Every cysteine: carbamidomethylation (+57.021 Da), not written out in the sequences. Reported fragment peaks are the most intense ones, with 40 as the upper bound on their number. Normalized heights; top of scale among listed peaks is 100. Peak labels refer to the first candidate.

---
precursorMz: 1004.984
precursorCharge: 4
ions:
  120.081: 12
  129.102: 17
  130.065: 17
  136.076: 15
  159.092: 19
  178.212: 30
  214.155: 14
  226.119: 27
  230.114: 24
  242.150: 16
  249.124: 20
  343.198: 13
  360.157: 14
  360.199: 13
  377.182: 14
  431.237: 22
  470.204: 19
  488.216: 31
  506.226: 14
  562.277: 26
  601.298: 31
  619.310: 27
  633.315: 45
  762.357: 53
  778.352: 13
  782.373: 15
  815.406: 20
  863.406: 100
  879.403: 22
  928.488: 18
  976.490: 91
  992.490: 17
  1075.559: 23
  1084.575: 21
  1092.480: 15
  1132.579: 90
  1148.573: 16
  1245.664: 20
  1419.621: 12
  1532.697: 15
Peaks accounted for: no assignments
Potential peptides: no peptide assigned
Precursor neutral mass: 4015.907 Da

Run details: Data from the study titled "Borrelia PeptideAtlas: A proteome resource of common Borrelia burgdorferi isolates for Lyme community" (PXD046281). The sample material stems from Borreliella burgdorferi. Sample conditions: run type: fraction series; strain: B31-5A4; extract: total proteome, high pH reversed-phase fractionation; fraction: fraction 8.